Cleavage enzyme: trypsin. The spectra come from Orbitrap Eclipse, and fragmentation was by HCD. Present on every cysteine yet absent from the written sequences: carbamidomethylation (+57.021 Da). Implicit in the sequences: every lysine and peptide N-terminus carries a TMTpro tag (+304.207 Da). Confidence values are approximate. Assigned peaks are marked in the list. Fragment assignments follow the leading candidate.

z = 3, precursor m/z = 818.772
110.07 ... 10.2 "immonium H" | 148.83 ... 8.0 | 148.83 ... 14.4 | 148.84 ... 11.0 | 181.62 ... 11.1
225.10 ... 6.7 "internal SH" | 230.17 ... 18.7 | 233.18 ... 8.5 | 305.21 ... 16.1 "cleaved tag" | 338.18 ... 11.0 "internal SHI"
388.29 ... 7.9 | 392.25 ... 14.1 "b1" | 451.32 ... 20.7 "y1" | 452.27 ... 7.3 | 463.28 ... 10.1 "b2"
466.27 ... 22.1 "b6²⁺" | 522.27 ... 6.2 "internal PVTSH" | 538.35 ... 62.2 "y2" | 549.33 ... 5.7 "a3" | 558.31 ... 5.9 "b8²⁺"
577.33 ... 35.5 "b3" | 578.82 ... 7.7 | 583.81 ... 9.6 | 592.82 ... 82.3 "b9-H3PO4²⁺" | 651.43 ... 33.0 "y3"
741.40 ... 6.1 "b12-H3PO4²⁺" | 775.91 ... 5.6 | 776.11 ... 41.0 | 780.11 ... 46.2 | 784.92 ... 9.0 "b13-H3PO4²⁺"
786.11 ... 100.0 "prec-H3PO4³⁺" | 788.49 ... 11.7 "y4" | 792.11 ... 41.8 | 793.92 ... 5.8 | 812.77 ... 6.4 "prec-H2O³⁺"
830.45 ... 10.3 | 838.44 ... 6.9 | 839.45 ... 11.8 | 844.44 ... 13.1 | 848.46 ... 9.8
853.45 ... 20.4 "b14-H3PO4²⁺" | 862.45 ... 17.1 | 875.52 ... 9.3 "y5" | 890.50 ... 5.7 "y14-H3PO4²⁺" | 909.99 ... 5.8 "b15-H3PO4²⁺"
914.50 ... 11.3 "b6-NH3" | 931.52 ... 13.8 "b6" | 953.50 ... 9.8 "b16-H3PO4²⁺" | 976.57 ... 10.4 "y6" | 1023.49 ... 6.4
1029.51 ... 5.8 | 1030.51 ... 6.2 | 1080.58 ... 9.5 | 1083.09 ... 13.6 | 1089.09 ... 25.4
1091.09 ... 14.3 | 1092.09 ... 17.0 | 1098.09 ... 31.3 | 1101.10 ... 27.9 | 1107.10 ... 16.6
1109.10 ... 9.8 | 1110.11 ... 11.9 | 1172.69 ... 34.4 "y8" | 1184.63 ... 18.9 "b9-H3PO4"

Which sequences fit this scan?
1. SANPTRPSS[+79.9663]PVTSHISK | 98%

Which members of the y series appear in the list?
y1, y2, y3, y4, y5, y6 and y8.

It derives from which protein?
Ubiquitin carboxyl-terminal hydrolase BAP1 (BAP1, Q92560), residues 513 to 529.